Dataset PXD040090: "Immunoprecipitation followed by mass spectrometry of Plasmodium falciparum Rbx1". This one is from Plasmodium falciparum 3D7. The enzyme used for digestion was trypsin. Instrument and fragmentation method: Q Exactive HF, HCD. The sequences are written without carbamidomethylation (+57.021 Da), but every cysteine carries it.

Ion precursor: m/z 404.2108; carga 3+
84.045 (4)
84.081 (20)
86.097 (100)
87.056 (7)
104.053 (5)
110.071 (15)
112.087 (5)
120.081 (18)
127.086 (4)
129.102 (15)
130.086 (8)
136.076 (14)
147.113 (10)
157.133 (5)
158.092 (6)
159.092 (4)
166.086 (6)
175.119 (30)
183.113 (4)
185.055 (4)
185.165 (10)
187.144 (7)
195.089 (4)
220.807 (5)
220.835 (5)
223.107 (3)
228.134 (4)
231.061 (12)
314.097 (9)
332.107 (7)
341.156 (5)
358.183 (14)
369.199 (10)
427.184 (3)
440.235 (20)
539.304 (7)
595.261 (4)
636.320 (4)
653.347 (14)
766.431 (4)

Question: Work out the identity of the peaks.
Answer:
* 175.119 = y1
* 369.199 = y3
* 440.235 = y4
* 539.304 = y5
* 653.347 = y6
* 766.431 = y7
* 158.092 = y1-NH3
* 636.320 = y6-NH3
* 427.184 = b4-H2O
* 195.089 = internal GH
* 228.134 = internal LN
* 231.061 = internal DD
* 314.097 = internal DDT-H2O
* 332.107 = internal DDT
* 86.097 = L/I immonium
* 87.056 = N immonium
* 110.071 = H immonium
* 112.087 = R-NH3 immonium

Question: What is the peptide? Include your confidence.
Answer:
- IDDTLNVAGHR, 0.99

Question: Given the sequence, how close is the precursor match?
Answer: Using the theoretical m/z of 404.2107, one obtains an error of +0.3 ppm.

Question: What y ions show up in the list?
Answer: y1, y3, y4, y5, y6 and y7.

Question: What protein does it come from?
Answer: acetate--CoA ligase (PF3D7_0627800, C6KTB4), residues 810 to 820.